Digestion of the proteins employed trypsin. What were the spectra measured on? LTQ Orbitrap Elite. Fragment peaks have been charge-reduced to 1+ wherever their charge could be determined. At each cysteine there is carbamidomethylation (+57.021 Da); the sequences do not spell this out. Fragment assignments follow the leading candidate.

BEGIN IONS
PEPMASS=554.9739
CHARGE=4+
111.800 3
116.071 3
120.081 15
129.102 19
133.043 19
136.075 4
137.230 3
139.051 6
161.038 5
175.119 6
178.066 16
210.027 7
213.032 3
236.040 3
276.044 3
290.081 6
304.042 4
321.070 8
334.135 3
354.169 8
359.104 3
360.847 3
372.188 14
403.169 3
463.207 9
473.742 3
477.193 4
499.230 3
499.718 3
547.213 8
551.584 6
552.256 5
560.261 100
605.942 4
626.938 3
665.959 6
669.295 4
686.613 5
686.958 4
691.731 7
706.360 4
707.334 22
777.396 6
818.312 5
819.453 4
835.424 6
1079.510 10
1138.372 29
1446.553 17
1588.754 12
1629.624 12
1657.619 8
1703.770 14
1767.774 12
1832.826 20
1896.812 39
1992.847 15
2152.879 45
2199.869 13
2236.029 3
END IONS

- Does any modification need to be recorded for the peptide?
  Yes, it has oxidation on M11.

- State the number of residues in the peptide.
  The peptide has 17 residues.

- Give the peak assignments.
  175.119 is y1, 463.207 is y3, 560.261 is y4, 707.334 is y5, 354.169 is y5++, 835.424 is y6, 1079.510 is y8, 551.584 is y13+++, 1767.774 is y14, 1896.812 is y15, 321.070 is b2, 1138.372 is b9, 691.731 is b11++, 1657.619 is b13, 1588.754 is y13-CH4SO, 1703.770 is y14-CH4SO, 1832.826 is y15-CH4SO, 1992.847 is y16-CH4SO, 1446.553 is b12-CH4SO, 133.043 is a1, 1629.624 is a13, 290.081 is int. CE, 120.081 is imm(F)

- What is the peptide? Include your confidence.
  CCEDGMRDNPM[Oxidation]KFPCQR
Estimated confidence: 98%
Competing matches: n/a